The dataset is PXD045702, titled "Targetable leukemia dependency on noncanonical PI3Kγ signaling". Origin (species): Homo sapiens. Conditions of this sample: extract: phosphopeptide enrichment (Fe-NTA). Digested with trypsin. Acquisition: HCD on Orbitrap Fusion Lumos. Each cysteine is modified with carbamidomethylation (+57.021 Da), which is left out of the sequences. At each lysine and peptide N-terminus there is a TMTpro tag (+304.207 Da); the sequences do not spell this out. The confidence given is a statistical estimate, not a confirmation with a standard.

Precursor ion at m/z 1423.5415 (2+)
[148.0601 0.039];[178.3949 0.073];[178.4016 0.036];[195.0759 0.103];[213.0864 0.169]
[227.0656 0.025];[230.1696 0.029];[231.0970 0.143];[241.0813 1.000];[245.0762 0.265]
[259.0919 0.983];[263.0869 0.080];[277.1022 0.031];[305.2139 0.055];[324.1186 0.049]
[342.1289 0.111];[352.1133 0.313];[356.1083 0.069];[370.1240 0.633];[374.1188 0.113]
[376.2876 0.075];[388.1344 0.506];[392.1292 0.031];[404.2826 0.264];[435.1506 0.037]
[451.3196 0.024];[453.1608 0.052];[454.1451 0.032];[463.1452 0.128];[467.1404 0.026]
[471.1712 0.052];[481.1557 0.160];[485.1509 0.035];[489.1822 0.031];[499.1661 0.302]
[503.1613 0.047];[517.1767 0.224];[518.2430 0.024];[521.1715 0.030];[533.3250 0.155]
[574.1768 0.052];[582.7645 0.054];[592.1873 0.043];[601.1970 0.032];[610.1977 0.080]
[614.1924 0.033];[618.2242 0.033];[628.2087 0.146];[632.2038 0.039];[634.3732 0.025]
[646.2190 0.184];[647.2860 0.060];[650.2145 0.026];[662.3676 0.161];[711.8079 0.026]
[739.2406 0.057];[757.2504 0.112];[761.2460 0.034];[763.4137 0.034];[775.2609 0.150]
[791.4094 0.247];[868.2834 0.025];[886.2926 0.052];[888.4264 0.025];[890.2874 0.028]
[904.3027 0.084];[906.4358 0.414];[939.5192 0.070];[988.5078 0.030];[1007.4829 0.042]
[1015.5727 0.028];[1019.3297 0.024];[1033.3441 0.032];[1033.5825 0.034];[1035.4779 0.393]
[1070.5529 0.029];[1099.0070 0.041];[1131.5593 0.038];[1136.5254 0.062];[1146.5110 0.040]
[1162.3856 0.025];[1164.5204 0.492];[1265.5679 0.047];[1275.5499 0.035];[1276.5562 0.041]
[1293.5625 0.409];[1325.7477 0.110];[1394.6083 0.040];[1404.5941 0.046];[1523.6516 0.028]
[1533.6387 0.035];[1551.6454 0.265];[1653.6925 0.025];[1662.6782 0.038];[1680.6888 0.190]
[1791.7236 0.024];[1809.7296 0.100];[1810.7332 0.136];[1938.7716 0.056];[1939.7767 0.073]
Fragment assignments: 245.0762 -> y2-H2O | 263.0869 -> y2 | 305.2139 -> tag ion | 370.1240 -> internal EEE-H2O | 374.1188 -> y3-H2O | 376.2876 -> a1 | 388.1344 -> internal EEE | 392.1292 -> y3 | 404.2826 -> b1 | 503.1613 -> y4-H2O | 517.1767 -> internal EEEE | 521.1715 -> y4 | 533.3250 -> b2 | 632.2038 -> y5-H2O | 634.3732 -> a3 | 650.2145 -> y5 | 662.3676 -> b3 | 761.2460 -> y6-H2O | 763.4137 -> a4 | 791.4094 -> b4 | 888.4264 -> b5-H2O | 890.2874 -> y7-H2O | 906.4358 -> b5 | 1007.4829 -> a6 | 1019.3297 -> y8-H2O | 1035.4779 -> b6 | 1136.5254 -> a7 | 1146.5110 -> b7-H2O | 1164.5204 -> b7 | 1265.5679 -> a8 | 1275.5499 -> b8-H2O | 1276.5562 -> b8-H2O iso1 | 1293.5625 -> b8 | 1404.5941 -> b9-H2O | 1523.6516 -> a10 | 1533.6387 -> b10-H2O | 1551.6454 -> b10 | 1662.6782 -> b11-H2O | 1680.6888 -> b11 | 1791.7236 -> b12-H2O | 1809.7296 -> b12 | 1810.7332 -> b12 iso1 | 1938.7716 -> b13 | 1939.7767 -> b13 iso1
Likeliest peptide: VEEEDEEEEEEEEEEEEEED
Probability correct: 99%
PTMs: only the fixed ones
Formula: C106[13C]7H165N21[15N]2O62
Calculated mass: 2845.0641 Da
Explained intensity: 51%
Cleavages seen: 16 of 19
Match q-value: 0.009
Source protein: High mobility group protein B3 (HMGB3, O15347)
Location: 180-199
Neutral mass: 2845.068 Da
Termini: one end was not made by the enzyme